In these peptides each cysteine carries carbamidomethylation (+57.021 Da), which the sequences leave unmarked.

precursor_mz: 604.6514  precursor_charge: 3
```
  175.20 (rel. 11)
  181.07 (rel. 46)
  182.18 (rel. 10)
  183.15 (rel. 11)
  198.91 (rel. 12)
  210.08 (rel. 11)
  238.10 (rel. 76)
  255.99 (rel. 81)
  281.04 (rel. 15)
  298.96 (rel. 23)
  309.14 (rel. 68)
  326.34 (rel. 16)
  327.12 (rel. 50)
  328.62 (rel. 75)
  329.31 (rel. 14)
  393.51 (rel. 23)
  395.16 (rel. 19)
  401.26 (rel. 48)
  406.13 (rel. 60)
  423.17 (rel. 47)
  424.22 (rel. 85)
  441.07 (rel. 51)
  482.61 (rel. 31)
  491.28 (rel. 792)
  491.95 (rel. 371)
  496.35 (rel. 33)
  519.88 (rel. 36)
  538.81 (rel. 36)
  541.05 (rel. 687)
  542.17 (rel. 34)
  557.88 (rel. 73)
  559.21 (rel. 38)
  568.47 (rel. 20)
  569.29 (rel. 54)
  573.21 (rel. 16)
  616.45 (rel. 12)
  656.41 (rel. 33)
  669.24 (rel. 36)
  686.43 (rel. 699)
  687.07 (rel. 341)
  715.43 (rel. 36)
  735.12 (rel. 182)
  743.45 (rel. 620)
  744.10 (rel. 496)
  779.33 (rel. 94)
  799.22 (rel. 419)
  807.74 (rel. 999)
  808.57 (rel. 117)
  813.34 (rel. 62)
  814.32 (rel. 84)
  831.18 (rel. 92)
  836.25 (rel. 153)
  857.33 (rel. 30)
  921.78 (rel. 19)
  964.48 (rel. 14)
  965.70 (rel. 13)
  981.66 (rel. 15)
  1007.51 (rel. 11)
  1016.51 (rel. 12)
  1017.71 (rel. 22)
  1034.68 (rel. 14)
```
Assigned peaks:
807.74: y14++
491.28: y8++
686.43: y11++
541.05: y9++
743.45: y12++
735.12: y12-NH3++
836.25: y15++
779.33: y13++
831.18: b8
424.22: b5-NH3
814.32: b8-NH3
255.99: b3
238.10: b3-H2O
328.62: y5++
309.14: b4-H2O
813.34: b8-H2O
441.07: b5
327.12: b4
401.26: y3
423.17: b5-H2O
181.07: b2-H2O
656.41: y5
First choice: (ac)-VGGANYQVPVEVRPER, probability 85%
Precursor mass error: -0.1 ppm | Explained intensity: 67% | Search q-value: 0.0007 | Protein: Small ribosomal subunit protein uS7 (rpsG, P21469) | Location: 80-95 | Protein's organism: Bacillus subtilis

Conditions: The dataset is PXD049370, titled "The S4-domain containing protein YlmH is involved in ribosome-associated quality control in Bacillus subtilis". Sample source (organism): Bacillus subtilis subsp. subtilis str. 168. Conditions of this sample: strain: 168; material: cells; medium: LB; extract: anti-FLAG affinity pull-down, in-gel tryptic digest. The peptides result from digestion with trypsin. The data come from Q Exactive Plus. The fragment scans are low resolution (about ±0.5 m/z).